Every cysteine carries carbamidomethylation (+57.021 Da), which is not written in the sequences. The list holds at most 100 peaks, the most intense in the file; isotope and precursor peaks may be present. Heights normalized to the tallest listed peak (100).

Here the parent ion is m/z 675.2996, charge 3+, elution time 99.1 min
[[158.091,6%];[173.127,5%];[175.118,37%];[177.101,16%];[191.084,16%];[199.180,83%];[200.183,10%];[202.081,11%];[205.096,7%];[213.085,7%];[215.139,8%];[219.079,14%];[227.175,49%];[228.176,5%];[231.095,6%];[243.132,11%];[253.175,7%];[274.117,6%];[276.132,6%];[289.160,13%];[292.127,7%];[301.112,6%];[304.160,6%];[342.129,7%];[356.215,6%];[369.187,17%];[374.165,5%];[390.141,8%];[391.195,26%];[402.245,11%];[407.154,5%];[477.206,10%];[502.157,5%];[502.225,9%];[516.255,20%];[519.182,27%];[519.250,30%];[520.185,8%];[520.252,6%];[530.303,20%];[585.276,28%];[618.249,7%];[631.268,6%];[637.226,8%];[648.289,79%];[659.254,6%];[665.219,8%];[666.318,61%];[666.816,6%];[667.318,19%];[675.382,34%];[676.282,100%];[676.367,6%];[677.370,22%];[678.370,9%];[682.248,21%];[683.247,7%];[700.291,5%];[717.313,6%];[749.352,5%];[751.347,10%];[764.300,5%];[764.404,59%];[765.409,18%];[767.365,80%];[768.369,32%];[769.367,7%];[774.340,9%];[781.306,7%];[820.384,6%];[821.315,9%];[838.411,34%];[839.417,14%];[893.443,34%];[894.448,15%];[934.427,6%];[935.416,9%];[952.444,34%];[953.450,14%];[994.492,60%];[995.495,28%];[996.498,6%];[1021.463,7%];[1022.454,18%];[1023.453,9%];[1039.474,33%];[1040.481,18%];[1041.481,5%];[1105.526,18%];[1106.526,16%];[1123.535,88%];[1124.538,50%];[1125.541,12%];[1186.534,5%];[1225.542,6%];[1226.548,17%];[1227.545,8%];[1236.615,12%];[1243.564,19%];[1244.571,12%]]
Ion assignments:
y1 +R	175.118
y2 +E	304.160
y3 +S	391.195
y4 +Q	519.250
y5 +F	666.318
y6 +T	767.365
y8 +NA	952.444
y9 +S	1039.474
y10 +F	1186.534
y11 +G	1243.564
b2 +M[Oxidation]A	219.079
b4 +GN	390.141
b5 +E	519.182
b6 +Y	682.248
y1-NH3	158.091
y3-NH3	374.165
y4-NH3	502.225
y6-H2O	749.352
y7-H2O	820.384
y8-H2O	934.427
y8-NH3	935.416
y9-H2O	1021.463
y9-NH3	1022.454
y11-NH3	1226.548
b5-NH3	502.157
b6-CH4SO	618.249
b6-NH3	665.219
b7-CH4SO	717.313
b8-CH4SO	774.340
b8-NH3	821.315
a2	191.084
int GF-CO	177.101
int SN	202.081
int GF	205.096
int GFS-H2O	274.117
int FQ	276.132
int GFS	292.127
int GNE	301.112
int NEY	407.154
b5 M+1	520.185
y4 M+1	520.252
y5 M+1	667.318
b6 M+1	683.247
y6 M+1	768.369
y6 M+2	769.367
y8 M+1	953.450
y9-NH3 M+1	1023.453
y9 M+1	1040.481
y9 M+2	1041.481
y11-NH3 M+1	1227.545
y11 M+1	1244.571
What it could be:
* M[Oxidation]AGNEYVGFSNATFQSER [near certain, 99%]
Chemical formula: C86H126N24O31S; Calculated mass: 2022.8742 Da; Precursor mass error: +1.4 ppm; Cleavages seen: 14 of 17; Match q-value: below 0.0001; Protein match: Glutaminase kidney isoform, mitochondrial (Gls, D3Z7P3); Position in protein: 370-387; Organism: Mus musculus; Precursor neutral mass: 2022.877 Da; Residues the ladder does not order: M1-A2, G3-N4, N11-A12
Looks chimeric with: LLETESFQLNR, charge 2, m/z 675.36; its peaks: b2 227.175, y2 289.160, b3 356.215, y3 402.245, y4 530.303, y5 677.370, y6 764.404, y7 893.443, y8 994.492, y9 1123.535, y10 1236.615

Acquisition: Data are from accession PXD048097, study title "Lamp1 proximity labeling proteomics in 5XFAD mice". Species: Mus musculus. The protein sample was treated with trypsin for digestion. MS/MS on Q Exactive, fragmentation by HCD.